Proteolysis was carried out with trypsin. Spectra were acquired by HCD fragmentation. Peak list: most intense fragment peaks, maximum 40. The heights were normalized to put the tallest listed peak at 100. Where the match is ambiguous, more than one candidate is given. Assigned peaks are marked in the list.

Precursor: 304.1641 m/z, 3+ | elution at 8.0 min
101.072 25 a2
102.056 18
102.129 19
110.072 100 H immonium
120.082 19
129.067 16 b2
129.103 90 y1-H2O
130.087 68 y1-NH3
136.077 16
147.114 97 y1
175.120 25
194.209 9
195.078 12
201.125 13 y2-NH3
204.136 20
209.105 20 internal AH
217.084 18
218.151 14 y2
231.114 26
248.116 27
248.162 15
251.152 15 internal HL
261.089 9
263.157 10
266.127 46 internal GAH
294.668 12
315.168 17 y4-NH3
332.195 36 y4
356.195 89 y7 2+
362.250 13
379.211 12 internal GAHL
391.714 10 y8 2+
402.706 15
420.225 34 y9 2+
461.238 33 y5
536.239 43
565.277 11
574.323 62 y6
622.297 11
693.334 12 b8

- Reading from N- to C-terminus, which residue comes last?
  K, lysine.

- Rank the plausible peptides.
  AGAHLQ(deam)GGAK (secure, 99%)